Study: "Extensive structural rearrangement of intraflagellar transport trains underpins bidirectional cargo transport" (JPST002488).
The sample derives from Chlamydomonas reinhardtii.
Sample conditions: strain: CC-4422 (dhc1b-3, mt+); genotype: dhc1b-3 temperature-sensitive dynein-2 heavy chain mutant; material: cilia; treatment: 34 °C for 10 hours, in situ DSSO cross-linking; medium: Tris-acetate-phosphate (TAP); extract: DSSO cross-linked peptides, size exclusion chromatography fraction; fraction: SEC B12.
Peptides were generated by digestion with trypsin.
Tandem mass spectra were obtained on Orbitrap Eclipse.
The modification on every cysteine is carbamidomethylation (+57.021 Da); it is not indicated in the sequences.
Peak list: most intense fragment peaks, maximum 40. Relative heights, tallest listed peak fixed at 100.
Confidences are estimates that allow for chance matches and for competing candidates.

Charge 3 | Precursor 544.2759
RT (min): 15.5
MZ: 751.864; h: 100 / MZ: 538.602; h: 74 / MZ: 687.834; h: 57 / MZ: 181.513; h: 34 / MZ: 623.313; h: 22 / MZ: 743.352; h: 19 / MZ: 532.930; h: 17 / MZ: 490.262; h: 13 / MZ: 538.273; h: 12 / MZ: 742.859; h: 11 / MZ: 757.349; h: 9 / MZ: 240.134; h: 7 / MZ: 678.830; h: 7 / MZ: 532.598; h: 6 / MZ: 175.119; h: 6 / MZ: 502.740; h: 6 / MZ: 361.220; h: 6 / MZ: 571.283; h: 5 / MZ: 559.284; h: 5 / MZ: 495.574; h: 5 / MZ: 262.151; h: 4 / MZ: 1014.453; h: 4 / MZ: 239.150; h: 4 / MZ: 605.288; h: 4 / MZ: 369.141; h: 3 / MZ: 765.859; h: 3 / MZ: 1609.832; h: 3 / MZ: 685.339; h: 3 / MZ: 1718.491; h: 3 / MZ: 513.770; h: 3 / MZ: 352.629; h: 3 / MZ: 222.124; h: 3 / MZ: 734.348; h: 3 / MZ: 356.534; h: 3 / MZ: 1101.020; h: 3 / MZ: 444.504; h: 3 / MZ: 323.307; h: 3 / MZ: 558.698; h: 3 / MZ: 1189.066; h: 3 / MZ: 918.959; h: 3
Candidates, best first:
1. KQEQLARGDDEVSR, very high
Chemical formula: C65H111N23O26
Calculated monoisotopic mass: 1629.8071 Da
Precursor error: -0.7 ppm
Intensity explained: 76%
Bond coverage: 10 of 13
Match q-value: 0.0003
From protein: Intraflagellar transport protein 43 (IFT43, A8HYP5)
Position in protein: 127-140
Protein's organism: Chlamydomonas reinhardtii
Explained peaks:
175.119	y1
262.151	y2
361.220	y3
490.262	y4
605.288	y5
502.740	y9^2
559.284	y10^2
623.313	y11^2
687.834	y12^2
751.864	y13^2
513.770	b9^2
571.283	b10^2
685.339	b12^2
678.830	y12-H2O^2
742.859	y13-H2O^2
743.352	y13-NH3^2
239.150	b2-H2O
240.134	b2-NH3
538.273	prec-H2O^3
538.602	prec-NH3^3